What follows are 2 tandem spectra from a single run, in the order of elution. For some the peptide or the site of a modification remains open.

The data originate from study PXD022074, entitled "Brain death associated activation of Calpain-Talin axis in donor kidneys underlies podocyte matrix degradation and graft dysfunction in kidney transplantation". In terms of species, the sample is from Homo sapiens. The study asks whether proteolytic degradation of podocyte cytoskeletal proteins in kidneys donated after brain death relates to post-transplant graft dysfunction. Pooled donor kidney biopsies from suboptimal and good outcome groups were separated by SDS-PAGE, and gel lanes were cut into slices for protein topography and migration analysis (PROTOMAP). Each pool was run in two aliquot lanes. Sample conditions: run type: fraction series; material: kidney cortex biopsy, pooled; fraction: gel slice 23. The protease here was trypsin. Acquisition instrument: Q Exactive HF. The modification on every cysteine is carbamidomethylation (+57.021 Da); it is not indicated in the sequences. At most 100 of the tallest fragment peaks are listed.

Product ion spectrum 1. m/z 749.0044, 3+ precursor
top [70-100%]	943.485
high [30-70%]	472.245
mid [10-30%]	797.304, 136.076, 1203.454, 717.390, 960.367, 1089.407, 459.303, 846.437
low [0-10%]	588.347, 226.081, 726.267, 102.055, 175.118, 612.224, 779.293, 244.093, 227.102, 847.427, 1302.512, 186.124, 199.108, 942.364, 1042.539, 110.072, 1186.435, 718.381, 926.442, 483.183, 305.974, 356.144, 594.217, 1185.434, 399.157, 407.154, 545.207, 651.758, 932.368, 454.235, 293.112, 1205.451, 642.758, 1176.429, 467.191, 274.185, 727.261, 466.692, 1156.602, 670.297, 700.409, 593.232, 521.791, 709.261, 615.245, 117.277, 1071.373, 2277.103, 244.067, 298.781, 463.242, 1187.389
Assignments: {"y8": 943.485, "y8²⁺": 472.245, "b7": 797.304, "immonium Y": 136.076, "b10": 1203.454, "y6": 717.390, "b8": 960.367, "b9": 1089.407, "y4": 459.303, "y7": 846.437, "y5": 588.347, "int EN-H2O": 226.081, "b6": 726.267, "a1": 102.055, "y1": 175.118, "b5": 612.224, "b7-H2O": 779.293, "int EN": 244.093, "int PE": 227.102, "b11": 1302.512, "int GK": 186.124, "int PE-CO": 199.108, "b8-H2O": 942.364, "y9": 1042.539, "immonium H": 110.072, "b10-NH3": 1186.435, "y8-NH3": 926.442, "b4": 483.183, "int PEE": 356.144, "b5-H2O": 594.217, "b10-H2O": 1185.434, "b7²⁺": 399.157, "int YEN": 407.154, "b9²⁺": 545.207, "b11²⁺": 651.758, "a8": 932.368, "int YE": 293.112, "b11-H2O²⁺": 642.758, "y2": 274.185, "y10": 1156.602, "b10-H2O²⁺": 593.232, "y8-H2O²⁺": 463.242}
Match: (ac)-SSEHENAYENVPEEEGKVR - 85%

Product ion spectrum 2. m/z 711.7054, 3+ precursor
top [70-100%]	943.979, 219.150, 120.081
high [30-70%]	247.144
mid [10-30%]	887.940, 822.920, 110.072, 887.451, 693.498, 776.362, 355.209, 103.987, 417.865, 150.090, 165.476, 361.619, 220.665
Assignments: {"y16²⁺": 943.979, "a2": 219.150, "immonium F": 120.081, "b2": 247.144, "y14²⁺": 822.920, "immonium H": 110.072, "y15²⁺": 887.451, "y6": 776.362, "y3": 355.209}
Match: VFLENVIRDAVTYT(fo)EHAK - 30%; VFLENVIRDAVT(fo)YTEHAK - 5%
The site of the modification is ambiguous.